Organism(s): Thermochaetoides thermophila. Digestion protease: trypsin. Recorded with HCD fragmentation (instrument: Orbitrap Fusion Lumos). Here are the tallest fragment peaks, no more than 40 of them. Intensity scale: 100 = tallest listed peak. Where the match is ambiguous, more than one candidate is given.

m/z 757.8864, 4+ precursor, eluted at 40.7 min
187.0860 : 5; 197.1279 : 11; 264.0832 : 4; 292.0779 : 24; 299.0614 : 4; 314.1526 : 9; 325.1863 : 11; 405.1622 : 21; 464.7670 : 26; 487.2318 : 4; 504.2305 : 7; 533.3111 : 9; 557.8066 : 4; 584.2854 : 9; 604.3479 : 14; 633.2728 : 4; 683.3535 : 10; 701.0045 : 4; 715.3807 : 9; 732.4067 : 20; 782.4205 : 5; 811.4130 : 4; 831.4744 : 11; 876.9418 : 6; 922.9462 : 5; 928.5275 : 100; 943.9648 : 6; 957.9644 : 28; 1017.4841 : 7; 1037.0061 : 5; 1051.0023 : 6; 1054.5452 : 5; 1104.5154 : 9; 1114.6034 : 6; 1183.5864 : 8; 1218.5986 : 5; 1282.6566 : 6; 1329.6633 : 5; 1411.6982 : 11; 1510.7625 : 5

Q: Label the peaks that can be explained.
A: 533.3111 (y5); 604.3479 (y6); 732.4067 (y7); 831.4744 (y8); 928.5275 (y9); 464.7670 (y9(2+)); 1114.6034 (y10); 557.8066 (y10(2+)); 292.0779 (b2); 405.1622 (b3); 504.2305 (b4); 633.2728 (b5); 1017.4841 (b8); 1104.5154 (b9); 1329.6633 (b11); 957.9644 (b17(2+)); 1051.0023 (b18(2+)); 701.0045 (b18(3+)); 715.3807 (y7-NH3); 264.0832 (a2); 197.1279 (int(PV)); 325.1863 (int(PVQ)); 584.2854 (int(PVQAGM))

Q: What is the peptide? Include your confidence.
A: {"MC[Carbamidomethyl]LVEVERSPKPVASC[Carbamidomethyl]AWPVQAGMVVK": "99%"}